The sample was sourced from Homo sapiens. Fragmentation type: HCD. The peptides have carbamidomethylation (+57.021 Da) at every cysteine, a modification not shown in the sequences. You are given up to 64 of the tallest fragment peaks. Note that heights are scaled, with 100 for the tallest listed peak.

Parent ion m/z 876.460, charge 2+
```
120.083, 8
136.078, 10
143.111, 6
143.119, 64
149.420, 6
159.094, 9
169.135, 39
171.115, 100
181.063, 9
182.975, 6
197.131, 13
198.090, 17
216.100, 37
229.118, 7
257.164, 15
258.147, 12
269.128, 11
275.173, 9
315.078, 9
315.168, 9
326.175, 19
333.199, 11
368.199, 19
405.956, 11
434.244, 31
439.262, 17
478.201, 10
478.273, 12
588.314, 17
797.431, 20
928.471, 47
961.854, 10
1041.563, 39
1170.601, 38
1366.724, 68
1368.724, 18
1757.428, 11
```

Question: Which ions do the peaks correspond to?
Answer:
- 333.199: y2
- 434.244: y3
- 797.431: y6
- 928.471: y7
- 1041.563: y8
- 1170.601: y9
- 1366.724: y11
- 171.115: b2
- 258.147: b3
- 368.199: b4-H2O
- 143.119: a2
- 169.135: internal-PV-CO
- 197.131: internal-PV
- 198.090: internal-SQ-H2O
- 216.100: internal-SQ
- 326.175: internal-PVE
- 439.262: internal-PVEI
- 136.078: imm Y
- 159.094: imm W

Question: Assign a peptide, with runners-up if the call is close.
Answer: VASQPVEIMTYVTWK (prob. 99%)

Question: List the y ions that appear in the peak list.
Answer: y2, y3, y6, y7, y8, y9 and y11.

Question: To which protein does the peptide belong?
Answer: Ubiquitin-conjugating enzyme E2 variant 3 (UEVLD, Q8IX04), residues 291 to 305.

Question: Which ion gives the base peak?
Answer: For m/z 171.115, the assignment is b2: the first 2 residues (VA), charge 1+.

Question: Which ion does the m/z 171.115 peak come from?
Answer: The peak at m/z 171.115 is b2: the first 2 residues (VA), charge 1+.